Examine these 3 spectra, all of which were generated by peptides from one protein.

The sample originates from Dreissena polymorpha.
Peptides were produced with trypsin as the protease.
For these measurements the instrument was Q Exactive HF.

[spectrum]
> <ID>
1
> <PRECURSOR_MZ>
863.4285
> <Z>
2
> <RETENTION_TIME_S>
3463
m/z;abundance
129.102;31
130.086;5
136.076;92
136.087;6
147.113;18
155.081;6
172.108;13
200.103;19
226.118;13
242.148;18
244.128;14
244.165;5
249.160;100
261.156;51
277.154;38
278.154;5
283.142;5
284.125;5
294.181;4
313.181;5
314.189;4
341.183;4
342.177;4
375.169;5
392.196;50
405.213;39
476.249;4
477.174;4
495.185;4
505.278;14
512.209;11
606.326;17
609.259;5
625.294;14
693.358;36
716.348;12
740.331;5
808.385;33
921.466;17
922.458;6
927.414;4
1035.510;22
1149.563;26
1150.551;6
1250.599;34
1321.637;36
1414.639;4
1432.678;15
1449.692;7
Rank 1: YLQATNNLDSTIMNK (prob. 99%)
Ion assignments: [(147.113, "y(1)"), (261.156, "y(2)"), (392.196, "y(3)"), (505.278, "y(4)"), (606.326, "y(5)"), (693.358, "y(6)"), (808.385, "y(7)"), (921.466, "y(8)"), (1035.510, "y(9)"), (1149.563, "y(10)"), (1250.599, "y(11)"), (1321.637, "y(12)"), (1449.692, "y(13)"), (277.154, "b(2)"), (405.213, "b(3)"), (476.249, "b(4)"), (129.102, "y(1)-H2O"), (130.086, "y(1)-NH3"), (244.128, "y(2)-NH3"), (375.169, "y(3)-NH3"), (1432.678, "y(13)-NH3"), (716.348, "y(13)-H2O^2+"), (249.160, "a(2)"), (172.108, "internal-QA-CO"), (200.103, "internal-QA"), (242.148, "internal-LQ"), (342.177, "internal-NNL"), (136.076, "imm. Y")]

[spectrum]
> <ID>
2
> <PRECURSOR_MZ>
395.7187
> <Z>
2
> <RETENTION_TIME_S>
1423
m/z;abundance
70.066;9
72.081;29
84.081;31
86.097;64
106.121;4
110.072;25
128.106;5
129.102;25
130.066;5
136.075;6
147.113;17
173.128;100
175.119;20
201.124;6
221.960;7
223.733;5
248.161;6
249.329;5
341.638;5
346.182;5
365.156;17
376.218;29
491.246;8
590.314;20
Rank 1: SIVDAGTK (prob. 98%)
Ion assignments: [(147.113, "y(1)"), (248.161, "y(2)"), (376.218, "y(4)"), (491.246, "y(5)"), (590.314, "y(6)"), (201.124, "b(2)"), (129.102, "y(1)-H2O"), (173.128, "a(2)"), (72.081, "imm. V"), (84.081, "imm. K-NH3"), (86.097, "imm. L/I")]

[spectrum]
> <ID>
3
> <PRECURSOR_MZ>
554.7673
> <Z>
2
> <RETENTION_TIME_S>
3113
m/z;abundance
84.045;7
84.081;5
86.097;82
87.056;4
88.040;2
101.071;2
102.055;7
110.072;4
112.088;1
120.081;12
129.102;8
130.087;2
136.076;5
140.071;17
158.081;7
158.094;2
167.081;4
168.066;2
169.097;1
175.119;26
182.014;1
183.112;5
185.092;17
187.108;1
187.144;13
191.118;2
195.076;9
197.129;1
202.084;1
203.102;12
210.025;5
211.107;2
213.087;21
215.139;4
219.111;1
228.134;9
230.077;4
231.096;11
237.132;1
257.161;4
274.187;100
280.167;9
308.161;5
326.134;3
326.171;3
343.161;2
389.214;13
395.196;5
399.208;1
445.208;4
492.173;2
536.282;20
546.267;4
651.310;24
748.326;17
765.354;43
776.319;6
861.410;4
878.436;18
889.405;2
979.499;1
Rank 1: ETLNDFDVR (prob. 99%)
Ion assignments: [(175.119, "y(1)"), (274.187, "y(2)"), (389.214, "y(3)"), (536.282, "y(4)"), (651.310, "y(5)"), (765.354, "y(6)"), (878.436, "y(7)"), (231.096, "b(2)"), (158.094, "y(1)-NH3"), (257.161, "y(2)-NH3"), (748.326, "y(6)-NH3"), (861.410, "y(7)-NH3"), (213.087, "b(2)-H2O"), (326.171, "b(3)-H2O"), (102.055, "a(1)"), (203.102, "a(2)"), (187.144, "internal-TL-CO"), (197.129, "internal-TL-H2O"), (202.084, "internal-ND-CO"), (215.139, "internal-TL"), (228.134, "internal-LN"), (230.077, "internal-ND"), (343.161, "internal-LND"), (492.173, "internal-NDFD"), (84.045, "imm. E-H2O"), (86.097, "imm. L/I"), (87.056, "imm. N"), (88.040, "imm. D"), (112.088, "imm. R-NH3"), (120.081, "imm. F")]

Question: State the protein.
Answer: Uncharacterized protein (DPMN_036568, A0A9D4M9N4).

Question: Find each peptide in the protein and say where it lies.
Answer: YLQATNNLDSTIMNK (312-326), SIVDAGTK (494-501), ETLNDFDVR (663-671).

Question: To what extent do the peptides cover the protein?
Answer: The covered part amounts to 32 of 789 residues (4%).